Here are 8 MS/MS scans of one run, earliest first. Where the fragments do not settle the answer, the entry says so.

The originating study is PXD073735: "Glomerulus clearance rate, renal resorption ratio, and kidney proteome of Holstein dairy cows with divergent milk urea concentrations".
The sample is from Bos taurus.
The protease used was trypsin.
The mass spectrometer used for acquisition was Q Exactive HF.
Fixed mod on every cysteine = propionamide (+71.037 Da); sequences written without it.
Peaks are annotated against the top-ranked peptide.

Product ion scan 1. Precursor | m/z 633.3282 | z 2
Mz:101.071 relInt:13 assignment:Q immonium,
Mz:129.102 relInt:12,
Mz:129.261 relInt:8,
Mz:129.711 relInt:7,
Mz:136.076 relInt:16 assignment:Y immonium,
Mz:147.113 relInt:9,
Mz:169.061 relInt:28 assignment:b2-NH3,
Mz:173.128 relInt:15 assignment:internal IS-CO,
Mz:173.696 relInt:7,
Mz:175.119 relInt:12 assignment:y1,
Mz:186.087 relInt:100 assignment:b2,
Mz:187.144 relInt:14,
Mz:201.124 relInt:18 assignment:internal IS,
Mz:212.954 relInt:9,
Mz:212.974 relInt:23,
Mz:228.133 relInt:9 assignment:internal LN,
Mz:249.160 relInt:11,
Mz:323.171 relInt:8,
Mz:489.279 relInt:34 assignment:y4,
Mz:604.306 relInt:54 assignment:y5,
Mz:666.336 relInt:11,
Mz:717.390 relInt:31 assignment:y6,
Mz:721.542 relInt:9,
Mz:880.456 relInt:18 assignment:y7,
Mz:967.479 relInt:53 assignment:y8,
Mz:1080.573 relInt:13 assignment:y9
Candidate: GQISYIN[+0.9840]LNSR (confidence 0.98)
Calculated mass: 1264.6412 Da
Mass error: +0.5 ppm
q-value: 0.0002
Residues whose order the peaks leave open: G1-Q2, L8-S10

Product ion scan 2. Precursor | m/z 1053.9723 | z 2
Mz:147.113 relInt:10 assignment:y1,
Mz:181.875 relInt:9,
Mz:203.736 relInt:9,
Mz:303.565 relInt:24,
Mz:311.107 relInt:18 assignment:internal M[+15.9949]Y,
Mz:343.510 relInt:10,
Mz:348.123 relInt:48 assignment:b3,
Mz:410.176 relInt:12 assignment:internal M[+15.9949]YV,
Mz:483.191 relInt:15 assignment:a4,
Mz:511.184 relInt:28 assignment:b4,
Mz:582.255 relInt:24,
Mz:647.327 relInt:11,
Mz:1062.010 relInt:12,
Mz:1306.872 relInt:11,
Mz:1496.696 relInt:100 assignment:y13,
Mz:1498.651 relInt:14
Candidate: AEM[+15.9949]YVPMTEDIYNAISDK as its M+1 isotope (confidence 0.90)
Calculated mass: 2104.9333 Da
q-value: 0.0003
Residues whose order the peaks leave open: A1-M3, P6-D17

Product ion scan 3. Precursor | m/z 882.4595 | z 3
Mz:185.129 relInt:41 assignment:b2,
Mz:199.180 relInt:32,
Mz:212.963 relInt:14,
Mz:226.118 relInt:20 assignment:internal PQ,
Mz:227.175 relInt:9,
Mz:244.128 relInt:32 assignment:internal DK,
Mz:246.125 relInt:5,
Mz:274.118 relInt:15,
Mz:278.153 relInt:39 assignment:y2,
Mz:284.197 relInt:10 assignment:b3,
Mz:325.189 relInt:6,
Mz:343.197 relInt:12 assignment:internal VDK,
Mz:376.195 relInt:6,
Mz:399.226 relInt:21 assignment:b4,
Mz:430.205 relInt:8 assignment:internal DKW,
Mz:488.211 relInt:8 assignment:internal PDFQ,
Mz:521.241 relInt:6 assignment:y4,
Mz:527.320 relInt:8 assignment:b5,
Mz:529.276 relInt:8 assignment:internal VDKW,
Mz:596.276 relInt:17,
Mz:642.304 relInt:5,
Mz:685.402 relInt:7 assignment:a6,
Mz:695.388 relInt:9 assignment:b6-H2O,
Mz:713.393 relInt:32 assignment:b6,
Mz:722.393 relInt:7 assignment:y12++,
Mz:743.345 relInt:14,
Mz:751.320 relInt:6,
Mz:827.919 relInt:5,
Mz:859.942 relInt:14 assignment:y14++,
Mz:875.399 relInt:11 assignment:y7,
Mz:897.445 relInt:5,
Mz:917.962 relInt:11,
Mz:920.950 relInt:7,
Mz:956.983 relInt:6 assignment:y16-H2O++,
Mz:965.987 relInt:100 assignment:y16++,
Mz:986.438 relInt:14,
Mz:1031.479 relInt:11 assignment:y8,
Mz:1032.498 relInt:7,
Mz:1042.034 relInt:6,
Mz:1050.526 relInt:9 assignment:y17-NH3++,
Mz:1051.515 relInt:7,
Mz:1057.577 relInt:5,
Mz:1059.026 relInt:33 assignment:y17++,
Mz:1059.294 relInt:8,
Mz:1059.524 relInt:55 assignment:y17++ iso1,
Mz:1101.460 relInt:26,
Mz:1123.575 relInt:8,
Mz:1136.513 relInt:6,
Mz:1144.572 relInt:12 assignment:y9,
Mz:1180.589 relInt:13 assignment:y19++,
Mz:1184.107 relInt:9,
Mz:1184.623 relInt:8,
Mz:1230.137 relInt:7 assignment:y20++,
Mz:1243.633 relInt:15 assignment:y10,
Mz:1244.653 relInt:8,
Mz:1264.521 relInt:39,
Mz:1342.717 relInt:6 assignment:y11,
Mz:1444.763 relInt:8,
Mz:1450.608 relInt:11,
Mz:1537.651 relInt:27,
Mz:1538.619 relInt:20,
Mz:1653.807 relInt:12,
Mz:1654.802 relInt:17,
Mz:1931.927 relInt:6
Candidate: ALVDKWPDFQTVVIRPQEQDMK as its M+2 isotope (confidence 0.99)
Calculated mass: 2642.3527 Da
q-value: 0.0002
Residues whose order the peaks leave open: A1-L2, P7-D8, F9-Q10, P16-E18, Q19-D20, M21-K22

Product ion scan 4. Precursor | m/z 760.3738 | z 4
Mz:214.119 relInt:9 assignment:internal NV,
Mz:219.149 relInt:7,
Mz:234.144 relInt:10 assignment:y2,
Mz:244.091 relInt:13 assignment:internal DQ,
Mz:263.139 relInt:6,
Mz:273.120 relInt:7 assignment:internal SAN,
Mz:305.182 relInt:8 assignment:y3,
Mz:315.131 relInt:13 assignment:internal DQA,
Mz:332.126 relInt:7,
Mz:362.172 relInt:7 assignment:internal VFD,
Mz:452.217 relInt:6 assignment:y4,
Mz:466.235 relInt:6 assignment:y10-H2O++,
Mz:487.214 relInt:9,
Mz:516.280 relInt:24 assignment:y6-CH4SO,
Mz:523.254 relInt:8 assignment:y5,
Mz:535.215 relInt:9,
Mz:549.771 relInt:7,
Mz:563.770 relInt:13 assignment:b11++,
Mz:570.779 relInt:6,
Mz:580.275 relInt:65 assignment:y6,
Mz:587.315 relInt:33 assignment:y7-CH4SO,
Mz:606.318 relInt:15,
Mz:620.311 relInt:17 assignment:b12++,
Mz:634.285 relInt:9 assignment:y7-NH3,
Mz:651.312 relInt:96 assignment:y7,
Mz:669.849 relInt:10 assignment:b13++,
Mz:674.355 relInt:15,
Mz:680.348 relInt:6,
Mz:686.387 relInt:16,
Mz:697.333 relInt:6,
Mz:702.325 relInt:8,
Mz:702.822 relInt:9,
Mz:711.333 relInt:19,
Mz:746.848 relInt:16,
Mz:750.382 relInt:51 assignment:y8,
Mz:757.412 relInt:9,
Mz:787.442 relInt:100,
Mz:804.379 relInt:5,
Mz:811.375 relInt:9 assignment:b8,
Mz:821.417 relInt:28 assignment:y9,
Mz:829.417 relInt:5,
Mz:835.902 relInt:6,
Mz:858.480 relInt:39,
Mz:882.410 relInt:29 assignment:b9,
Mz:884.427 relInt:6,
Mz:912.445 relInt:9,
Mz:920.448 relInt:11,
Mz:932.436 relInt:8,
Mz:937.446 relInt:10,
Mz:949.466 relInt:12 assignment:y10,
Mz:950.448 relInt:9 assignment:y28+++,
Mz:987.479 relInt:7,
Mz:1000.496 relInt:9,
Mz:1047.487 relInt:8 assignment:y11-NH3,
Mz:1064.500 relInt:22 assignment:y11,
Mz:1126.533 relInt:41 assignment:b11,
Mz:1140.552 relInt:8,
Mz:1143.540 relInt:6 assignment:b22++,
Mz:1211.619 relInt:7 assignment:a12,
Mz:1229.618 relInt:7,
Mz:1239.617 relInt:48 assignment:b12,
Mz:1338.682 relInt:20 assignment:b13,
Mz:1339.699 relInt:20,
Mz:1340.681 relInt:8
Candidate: VSMELGGHAPFIVFDSANVDQAVAGAM[+15.9949]ASK as its M+3 isotope (confidence 0.98)
Calculated mass: 3034.4528 Da
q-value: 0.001
Residues whose order the peaks leave open: V1-S2, M3-H8, P10-F11, F14-V19, S29-K30

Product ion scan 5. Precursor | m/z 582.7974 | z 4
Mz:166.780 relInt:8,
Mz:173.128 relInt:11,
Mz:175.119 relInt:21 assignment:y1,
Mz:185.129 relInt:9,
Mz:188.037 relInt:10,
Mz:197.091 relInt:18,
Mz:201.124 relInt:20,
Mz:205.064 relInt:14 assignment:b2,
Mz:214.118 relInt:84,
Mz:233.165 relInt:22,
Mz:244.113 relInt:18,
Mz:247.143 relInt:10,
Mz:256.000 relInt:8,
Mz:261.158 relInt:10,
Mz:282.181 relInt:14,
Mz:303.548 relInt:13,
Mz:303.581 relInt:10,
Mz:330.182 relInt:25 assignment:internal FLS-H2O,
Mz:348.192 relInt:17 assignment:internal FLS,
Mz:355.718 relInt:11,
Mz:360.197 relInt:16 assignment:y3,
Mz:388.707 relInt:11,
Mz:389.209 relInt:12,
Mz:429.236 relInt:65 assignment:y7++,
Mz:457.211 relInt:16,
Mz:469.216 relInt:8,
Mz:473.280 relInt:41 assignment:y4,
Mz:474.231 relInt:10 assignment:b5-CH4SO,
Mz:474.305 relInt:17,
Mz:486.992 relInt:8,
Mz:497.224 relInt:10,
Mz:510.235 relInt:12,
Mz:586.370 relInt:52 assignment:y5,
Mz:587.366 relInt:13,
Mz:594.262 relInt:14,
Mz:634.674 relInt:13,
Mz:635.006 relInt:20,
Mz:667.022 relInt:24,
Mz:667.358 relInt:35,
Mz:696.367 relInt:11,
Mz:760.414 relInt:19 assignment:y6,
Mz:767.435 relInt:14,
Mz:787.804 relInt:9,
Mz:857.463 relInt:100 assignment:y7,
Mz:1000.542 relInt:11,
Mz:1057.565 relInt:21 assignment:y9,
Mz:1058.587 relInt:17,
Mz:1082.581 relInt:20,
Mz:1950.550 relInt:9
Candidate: GM[+15.9949]YGIENEVFLSLPCILNAR as its M+2 isotope (confidence 0.90)
Calculated mass: 2325.1497 Da
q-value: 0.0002
Residues whose order the peaks leave open: G1-M2, Y3-L11, S12-L13, N18-A19

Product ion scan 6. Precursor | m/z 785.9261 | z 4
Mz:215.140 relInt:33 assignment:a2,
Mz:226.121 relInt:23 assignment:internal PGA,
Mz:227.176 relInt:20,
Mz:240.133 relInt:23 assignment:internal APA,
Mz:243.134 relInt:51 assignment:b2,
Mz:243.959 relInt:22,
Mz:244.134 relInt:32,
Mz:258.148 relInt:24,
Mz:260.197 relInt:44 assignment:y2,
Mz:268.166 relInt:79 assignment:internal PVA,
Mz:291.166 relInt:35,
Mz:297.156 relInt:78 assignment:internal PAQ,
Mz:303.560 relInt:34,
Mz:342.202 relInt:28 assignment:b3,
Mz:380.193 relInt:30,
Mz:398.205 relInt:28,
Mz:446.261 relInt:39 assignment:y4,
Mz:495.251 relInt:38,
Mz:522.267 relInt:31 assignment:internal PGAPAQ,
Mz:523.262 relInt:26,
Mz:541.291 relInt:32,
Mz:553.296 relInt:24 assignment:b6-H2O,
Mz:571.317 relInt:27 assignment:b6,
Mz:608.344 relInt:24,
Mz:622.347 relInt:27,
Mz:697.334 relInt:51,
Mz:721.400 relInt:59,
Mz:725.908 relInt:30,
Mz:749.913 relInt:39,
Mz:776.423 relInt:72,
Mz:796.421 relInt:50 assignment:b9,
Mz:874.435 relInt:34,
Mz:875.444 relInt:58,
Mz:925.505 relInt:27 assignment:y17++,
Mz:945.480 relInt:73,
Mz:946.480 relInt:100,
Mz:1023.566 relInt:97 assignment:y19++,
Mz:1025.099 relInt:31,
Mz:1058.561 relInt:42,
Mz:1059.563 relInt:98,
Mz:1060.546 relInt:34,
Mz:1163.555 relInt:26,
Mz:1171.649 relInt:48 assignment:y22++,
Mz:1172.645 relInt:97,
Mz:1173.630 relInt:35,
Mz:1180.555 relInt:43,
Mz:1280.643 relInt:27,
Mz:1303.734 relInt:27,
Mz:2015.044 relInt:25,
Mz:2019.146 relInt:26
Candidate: LEVAASPGAPAQPVAMSLSADKFQVLLADLK as its M+3 isotope (confidence 0.75) or LEVAASPGAPAQ[+0.9840]PVAMSLSADKFQVLLADLK as its M+2 isotope (confidence 0.15)
The extra dalton could be deamidation or an isotope peak.

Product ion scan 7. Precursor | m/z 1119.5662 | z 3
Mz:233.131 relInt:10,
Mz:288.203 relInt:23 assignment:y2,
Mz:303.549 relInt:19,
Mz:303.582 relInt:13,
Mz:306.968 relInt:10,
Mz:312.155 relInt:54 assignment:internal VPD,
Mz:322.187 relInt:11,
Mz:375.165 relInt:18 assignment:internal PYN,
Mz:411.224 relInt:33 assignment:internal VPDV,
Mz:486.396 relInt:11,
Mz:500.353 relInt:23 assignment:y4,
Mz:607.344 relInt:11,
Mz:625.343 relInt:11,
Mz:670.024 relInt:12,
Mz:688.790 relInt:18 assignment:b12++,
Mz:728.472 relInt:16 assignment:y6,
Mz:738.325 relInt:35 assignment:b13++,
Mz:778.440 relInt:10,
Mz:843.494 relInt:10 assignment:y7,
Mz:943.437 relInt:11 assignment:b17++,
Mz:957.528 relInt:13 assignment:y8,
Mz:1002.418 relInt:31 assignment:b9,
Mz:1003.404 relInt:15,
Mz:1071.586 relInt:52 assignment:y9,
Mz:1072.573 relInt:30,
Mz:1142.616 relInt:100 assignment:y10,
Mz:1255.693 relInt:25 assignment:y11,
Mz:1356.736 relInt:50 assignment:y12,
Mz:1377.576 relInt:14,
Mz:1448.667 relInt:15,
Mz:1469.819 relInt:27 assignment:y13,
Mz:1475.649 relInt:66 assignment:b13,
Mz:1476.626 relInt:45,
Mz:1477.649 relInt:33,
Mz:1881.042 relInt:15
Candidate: ATM[+15.9949]ESHLDTPYNVPDVVITIANNDIDLVIR as its M+2 isotope (confidence 0.85)
Calculated mass: 3353.6813 Da
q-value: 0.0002
Residues whose order the peaks leave open: A1-T9, P10-N12, P14-V17, I25-D26, L27-V28, I29-R30

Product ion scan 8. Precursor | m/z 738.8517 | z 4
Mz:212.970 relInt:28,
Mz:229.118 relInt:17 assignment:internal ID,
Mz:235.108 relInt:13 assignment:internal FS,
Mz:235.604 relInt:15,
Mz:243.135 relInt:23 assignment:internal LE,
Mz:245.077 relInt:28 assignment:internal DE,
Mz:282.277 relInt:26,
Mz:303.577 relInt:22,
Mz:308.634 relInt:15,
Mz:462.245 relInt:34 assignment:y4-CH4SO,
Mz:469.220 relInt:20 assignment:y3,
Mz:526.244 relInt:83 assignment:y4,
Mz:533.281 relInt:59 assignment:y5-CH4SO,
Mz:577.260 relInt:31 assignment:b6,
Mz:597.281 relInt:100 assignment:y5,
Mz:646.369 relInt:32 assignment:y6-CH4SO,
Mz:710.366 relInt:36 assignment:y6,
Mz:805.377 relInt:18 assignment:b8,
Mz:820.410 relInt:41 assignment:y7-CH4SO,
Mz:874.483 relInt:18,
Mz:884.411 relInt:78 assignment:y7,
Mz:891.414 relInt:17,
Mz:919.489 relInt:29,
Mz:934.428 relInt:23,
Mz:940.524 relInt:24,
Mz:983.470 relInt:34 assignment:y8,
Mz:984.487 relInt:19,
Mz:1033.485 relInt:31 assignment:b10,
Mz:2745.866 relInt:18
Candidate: AAFDTAIDEVLEEFSTDIVCLAGFM[+15.9949]R as its M+2 isotope (confidence 0.90)
Calculated mass: 2949.3776 Da
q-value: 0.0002
Residues whose order the peaks leave open: A1-A6, I7-D8, E9-V10, L11-I18, F24-R26